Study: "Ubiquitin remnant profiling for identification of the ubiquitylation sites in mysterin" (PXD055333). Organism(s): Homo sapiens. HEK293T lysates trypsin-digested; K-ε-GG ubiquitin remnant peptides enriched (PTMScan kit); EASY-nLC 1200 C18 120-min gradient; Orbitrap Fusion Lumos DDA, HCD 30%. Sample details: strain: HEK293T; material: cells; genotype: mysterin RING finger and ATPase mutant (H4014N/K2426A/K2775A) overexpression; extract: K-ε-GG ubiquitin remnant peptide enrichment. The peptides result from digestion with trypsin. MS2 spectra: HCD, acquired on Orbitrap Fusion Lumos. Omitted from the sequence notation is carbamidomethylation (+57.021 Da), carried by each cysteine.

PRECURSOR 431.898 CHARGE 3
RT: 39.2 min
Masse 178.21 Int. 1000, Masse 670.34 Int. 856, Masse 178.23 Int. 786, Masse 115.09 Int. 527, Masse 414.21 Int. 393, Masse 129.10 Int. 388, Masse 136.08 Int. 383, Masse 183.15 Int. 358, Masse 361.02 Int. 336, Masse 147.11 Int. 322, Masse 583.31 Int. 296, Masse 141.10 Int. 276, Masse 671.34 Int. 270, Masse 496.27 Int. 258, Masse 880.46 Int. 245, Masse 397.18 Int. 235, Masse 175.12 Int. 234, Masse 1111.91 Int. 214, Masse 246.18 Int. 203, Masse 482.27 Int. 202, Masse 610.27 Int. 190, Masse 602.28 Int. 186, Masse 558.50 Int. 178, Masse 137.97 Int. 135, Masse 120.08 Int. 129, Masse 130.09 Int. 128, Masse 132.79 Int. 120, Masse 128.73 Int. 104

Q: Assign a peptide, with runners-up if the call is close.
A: NGK(gg)PISSSYVK
Estimated confidence: 99%

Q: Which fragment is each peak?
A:
* 129.10 = y1-H2O
* 130.09 = y1-NH3
* 136.08 = Imm-Y
* 147.11 = y1
* 246.18 = y2
* 397.18 = b3-NH3
* 414.21 = b3
* 496.27 = y4
* 583.31 = y5
* 670.34 = y6
* 880.46 = y8

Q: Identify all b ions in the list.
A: b3.

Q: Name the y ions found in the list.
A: y1, y2, y4, y5, y6 and y8.